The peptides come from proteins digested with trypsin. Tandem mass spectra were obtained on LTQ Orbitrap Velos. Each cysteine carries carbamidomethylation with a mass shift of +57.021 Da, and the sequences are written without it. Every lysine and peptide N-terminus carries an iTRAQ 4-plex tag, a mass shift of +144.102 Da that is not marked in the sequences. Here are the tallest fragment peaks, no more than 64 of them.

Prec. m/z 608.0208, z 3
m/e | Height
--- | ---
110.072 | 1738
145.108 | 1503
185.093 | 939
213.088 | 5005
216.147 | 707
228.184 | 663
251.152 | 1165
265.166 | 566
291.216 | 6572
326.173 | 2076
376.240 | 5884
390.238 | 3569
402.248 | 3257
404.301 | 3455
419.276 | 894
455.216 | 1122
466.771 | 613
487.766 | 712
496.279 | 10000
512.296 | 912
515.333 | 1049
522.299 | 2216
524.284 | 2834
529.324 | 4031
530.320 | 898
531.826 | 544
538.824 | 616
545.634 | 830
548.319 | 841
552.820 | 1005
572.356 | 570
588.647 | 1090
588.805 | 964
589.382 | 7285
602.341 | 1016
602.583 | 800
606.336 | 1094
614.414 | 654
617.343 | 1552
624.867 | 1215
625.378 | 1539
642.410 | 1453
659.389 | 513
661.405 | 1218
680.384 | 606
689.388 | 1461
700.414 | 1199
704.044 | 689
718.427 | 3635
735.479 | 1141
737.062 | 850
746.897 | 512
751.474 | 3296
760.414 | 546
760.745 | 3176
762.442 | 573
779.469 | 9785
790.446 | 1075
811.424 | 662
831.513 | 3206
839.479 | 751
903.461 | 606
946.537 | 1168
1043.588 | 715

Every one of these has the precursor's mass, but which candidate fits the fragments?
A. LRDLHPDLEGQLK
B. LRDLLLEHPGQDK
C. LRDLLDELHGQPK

Candidate A. Number of matched b and y ions: 16 for A, 4 for B and 5 for C.

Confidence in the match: 99%
Annotated peaks:
496.279 → b7²⁺
779.469 → b5
589.382 → y4
291.216 → y1
213.088 → int(PD)
529.324 → b3
718.427 → y5
390.238 → b5²⁺
404.301 → y2
751.474 → a5
831.513 → y6
522.299 → y8²⁺
326.173 → int(PDL)
110.072 → immonium H
617.343 → b9²⁺
625.378 → b4-NH3
145.108 → tag ion
642.410 → b4
700.414 → y5-H2O
946.537 → y7
251.152 → int(LH)
455.216 → int(PDLE)
515.333 → y3-NH3
602.341 → p-NH3³⁺
552.820 → b8²⁺
185.093 → int(PD-CO)
512.296 → b3-NH3
530.320 → b3 M+1
1043.588 → y8
487.766 → b7-NH3²⁺
614.414 → a4
762.442 → b5-NH3
572.356 → y4-NH3
265.166 → b3²⁺